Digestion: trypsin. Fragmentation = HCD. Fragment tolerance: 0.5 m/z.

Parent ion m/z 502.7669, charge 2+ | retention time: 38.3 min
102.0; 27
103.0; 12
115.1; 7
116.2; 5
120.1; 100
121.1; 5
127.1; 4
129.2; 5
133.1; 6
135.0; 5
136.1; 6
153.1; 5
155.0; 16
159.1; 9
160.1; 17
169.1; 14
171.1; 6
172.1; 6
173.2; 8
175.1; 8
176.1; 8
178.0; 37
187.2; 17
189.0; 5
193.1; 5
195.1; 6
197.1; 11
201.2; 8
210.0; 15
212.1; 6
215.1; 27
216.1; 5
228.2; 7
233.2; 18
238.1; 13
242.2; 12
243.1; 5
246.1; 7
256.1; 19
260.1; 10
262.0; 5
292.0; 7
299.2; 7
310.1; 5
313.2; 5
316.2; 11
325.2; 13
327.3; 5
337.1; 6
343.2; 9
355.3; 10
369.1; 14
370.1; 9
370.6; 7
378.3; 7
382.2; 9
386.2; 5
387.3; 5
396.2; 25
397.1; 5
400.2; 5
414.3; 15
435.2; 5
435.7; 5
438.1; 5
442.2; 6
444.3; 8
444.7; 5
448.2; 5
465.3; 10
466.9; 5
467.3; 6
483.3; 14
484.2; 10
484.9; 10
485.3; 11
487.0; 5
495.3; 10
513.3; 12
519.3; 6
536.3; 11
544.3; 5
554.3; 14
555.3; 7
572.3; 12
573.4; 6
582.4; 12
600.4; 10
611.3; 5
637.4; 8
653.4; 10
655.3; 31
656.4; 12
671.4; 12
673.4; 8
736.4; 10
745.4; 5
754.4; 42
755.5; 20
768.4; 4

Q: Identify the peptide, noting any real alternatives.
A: VPGTSASATLT
Certainty: high, 99%

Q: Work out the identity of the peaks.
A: 102.0 (y1-H2O), 120.1 (y1), 169.1 (a2), 197.1 (b2), 215.1 (y2-H2O), 233.2 (y2), 316.2 (y3-H2O), 327.3 (a4), 337.1 (b4-H2O), 355.3 (b4), 442.2 (b5), 495.3 (b6-H2O), 513.3 (b6), 582.4 (b7-H2O), 600.4 (b7), 671.4 (b8), 754.4 (b9-H2O), 755.5 (b9-H2O M+1)